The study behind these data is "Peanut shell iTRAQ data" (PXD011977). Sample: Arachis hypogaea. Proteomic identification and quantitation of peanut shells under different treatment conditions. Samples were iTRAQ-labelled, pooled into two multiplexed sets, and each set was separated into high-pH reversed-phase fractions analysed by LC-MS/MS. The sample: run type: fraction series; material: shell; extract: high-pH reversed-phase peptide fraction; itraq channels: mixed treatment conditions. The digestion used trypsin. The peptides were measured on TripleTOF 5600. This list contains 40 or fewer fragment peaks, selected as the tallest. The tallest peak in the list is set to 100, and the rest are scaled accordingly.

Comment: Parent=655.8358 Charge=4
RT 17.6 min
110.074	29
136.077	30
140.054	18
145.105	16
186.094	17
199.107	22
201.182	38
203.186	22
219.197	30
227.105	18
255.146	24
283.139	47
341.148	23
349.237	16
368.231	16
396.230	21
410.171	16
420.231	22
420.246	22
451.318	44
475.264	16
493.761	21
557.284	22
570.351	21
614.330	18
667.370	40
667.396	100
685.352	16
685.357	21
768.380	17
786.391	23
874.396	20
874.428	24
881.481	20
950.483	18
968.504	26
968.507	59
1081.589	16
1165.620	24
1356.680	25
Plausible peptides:
* [+304.2054]-DHQTLSIQEVPENSAPGQLPR (prob. 0.90)
PTMs: an iTRAQ 8-plex tag on the N-terminus
Formula: C105[13C]7H182N33[15N]O38
Intensity explained: 47%
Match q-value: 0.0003
Order not shown by the fragments: H2-Q3, L5-S6, I7-Q8, V10-A15, P16-R21
Annotated peaks: 667.396: y6; 968.507: y18++; 420.246: b1; 685.357: b3; 786.391: b4; 493.761: b6++; 614.330: b8++; 1356.680: b9; 255.146: y2-NH3; 368.231: y3-NH3; 768.380: b4-H2O; 881.481: b5-H2O; 1081.589: b7-H2O; 968.504: b15-H2O++; 283.139: internal PGQ; 110.074: Imm-H